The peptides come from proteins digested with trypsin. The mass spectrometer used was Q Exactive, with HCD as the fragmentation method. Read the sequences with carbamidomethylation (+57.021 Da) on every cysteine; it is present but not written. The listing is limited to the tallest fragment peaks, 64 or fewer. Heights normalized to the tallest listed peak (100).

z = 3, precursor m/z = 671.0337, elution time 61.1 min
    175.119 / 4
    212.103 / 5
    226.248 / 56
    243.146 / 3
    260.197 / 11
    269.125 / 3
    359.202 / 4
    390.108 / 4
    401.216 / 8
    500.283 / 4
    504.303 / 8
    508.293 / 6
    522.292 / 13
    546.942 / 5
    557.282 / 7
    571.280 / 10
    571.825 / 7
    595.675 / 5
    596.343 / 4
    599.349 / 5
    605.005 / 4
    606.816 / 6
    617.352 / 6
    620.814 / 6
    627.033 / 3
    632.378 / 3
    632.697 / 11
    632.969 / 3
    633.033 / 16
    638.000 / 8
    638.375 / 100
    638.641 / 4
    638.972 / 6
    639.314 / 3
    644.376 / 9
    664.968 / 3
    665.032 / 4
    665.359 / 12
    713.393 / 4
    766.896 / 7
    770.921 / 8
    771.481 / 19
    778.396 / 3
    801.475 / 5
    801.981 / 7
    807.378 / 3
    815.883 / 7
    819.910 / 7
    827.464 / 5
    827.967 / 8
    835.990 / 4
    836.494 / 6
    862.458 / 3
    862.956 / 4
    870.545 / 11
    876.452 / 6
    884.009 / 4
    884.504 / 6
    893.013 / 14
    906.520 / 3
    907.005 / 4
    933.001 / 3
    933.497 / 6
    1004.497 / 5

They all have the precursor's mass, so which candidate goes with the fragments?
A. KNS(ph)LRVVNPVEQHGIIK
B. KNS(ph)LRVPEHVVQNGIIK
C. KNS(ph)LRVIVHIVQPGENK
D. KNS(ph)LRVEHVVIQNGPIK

B = KNS(ph)LRVPEHVVQNGIIK. For the b and y ions, the match counts are 8 for A, 14 for B, 5 for C and 7 for D.

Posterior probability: 99%
Annotated peaks: 638.375 (p-98(3+)), 771.481 (y(7)), 893.013 (y(16)-98(2+)), 522.292 (b(9)-98(2+)), 665.359 (p-17(3+)), 870.545 (y(8)), 260.197 (y(2)), 571.280 (b(9)(2+)), 770.921 (b(14)-98(2+)), 504.303 (y(9)(2+)), 827.967 (b(15)-98(2+) isotope), 819.910 (b(14)(2+)), 801.981 (y(14)(2+) isotope), 571.825 (b(10)-98(2+)), 620.814 (b(10)(2+)), 933.497 (y(16)-17(2+)), 617.352 (y(11)(2+)), 884.504 (b(16)-98(2+) isotope), 836.494 (y(15)-98(2+) isotope), 876.452 (b(15)(2+)), 801.475 (y(14)(2+)), 1004.497 (b(8)), 827.464 (b(15)-98(2+)), 835.990 (y(15)-98(2+)), 884.009 (b(16)-98(2+)), 665.032 (p-18(3+)), 778.396 (b(6)), 243.146 (b(2)), 906.520 (b(8)-98), 933.001 (b(16)(2+))